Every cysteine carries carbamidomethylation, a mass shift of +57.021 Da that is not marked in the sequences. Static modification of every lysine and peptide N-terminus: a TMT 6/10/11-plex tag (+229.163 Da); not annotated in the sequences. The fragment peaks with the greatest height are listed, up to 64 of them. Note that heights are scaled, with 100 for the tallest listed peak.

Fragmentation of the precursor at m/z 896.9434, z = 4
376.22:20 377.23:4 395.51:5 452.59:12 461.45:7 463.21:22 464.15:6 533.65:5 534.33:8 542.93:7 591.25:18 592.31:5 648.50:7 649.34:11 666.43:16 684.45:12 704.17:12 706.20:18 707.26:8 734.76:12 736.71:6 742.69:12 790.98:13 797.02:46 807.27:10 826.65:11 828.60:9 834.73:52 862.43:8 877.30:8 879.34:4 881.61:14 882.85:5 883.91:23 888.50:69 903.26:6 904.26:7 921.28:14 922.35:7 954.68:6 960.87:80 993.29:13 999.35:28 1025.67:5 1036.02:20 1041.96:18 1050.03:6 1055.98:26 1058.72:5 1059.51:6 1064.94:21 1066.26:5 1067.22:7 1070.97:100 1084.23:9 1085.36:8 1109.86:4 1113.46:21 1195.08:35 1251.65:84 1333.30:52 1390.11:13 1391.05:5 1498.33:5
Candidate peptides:
  SVYEDDDNEATGNKIDYIYNTDQSK, 0.99
Calculated mass: 3583.7411 Da
Matched intensity: 23%
Backbone bonds with an ion: 12 of 24
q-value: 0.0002
Species: Mus musculus
Observed mass: 3583.744 Da
Ions assigned:
376.22 → y1
377.23 → y1 M+1
463.21 → y2
464.15 → y2 M+1
542.93 → y7²⁺
591.25 → y3
592.31 → y3 M+1
649.34 → y12³⁺
684.45 → b10²⁺
706.20 → y4
707.26 → y4 M+1
734.76 → b11²⁺
807.27 → y5
999.35 → b14²⁺
1050.03 → y14-H2O²⁺
1055.98 → b15²⁺
1059.51 → y14²⁺
1113.46 → b16²⁺
1390.11 → b20²⁺

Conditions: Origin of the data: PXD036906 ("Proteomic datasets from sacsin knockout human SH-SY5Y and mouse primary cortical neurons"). Source organism: Mus musculus. The protein sample was treated with trypsin for digestion. Fragmented using CID. Low-resolution MS/MS; allow 0.5 m/z on fragment masses.